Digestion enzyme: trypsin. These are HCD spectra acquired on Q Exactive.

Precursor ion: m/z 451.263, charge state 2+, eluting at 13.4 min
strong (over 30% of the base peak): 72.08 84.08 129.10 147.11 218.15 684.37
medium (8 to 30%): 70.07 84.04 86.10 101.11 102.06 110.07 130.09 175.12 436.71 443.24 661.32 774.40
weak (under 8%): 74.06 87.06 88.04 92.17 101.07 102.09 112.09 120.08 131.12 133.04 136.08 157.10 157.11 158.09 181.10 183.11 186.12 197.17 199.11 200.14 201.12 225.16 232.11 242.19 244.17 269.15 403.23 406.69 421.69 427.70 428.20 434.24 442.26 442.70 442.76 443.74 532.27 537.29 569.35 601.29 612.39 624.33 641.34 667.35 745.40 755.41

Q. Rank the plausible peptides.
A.
#1 RPTLTDAK [99%]

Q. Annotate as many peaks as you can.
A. imm P = 70.07, imm T = 74.06, imm K-17 = 84.08, imm L/I = 86.10, imm D = 88.04, imm K = 101.11, imm R-17 = 112.09, y1-18 = 129.10, y1-17 = 130.09, y1 = 147.11, y2-18 = 200.14, y2-17 = 201.12, y2 = 218.15, parent-18^2 = 442.26, parent-18^2 isotope = 442.76, b5 = 569.35, b6 = 684.37, b7 = 755.41

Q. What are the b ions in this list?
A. b5, b6 and b7.

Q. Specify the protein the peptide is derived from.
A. Diacylglycerol kinase beta (Dgkb, Q6NS52), residues 692 to 699.

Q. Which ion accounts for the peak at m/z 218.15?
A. m/z: 218.15 | Ion: y2 | Description: the last 2 residues (AK), charge 1+